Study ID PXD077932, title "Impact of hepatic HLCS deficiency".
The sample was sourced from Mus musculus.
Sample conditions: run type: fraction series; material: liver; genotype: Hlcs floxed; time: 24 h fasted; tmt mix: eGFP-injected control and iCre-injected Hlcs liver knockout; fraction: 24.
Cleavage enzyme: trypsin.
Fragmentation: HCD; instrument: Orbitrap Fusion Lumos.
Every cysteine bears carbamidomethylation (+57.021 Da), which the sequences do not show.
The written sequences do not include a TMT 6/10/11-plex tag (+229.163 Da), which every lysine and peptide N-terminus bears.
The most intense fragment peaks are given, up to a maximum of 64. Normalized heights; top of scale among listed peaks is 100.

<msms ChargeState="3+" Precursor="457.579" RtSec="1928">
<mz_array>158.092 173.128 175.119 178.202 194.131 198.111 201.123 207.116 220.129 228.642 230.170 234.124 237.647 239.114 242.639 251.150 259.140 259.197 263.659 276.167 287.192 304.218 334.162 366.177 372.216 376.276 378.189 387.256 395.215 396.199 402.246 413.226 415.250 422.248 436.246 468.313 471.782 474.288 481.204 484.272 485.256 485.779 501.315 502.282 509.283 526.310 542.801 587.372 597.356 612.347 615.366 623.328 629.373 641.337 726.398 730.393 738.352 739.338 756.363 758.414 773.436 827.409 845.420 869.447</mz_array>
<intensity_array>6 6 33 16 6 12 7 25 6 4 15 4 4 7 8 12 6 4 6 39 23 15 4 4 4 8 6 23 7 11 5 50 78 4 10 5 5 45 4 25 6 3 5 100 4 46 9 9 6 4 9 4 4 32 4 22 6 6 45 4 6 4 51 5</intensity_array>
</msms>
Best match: GQSLDDLHTR
ID confidence: 99%
Modifications: only the fixed ones
Formula: C54[13C]4H96N17[15N]O20
Monoisotopic mass: 1369.7153 Da
Bond coverage: 9 of 9
Measured neutral mass: 1369.715 Da
Assignments: b3 at 502.28, b2 at 415.25, b6 at 845.42, y3 at 413.23, y4 at 526.31, y6 at 756.36, a3 at 474.29, y2 at 276.17, y1 at 175.12, y5 at 641.34, b3-18 at 484.27, y3^2 at 207.12, a2 at 387.26, b1 at 287.19, b5 at 730.39, whole tag at 230.17, int. LH at 251.15, y3-18^2 at 198.11, y3-17 at 396.20, a4 at 587.37, b4 at 615.37, int. SL at 201.12, y3-18 at 395.22, int. HT at 239.11, int. SL-28 at 173.13, b4-18 at 597.36, y1-17 at 158.09, b3-17 at 485.26, y6-17 at 739.34, y6-18 at 738.35, y2-17 at 259.14, y4^2 at 263.66, y7 at 869.45, int. DDLH at 481.20, y5-18 at 623.33, b6-18 at 827.41, y4-17 at 509.28, int. DLH at 366.18, a1 at 259.20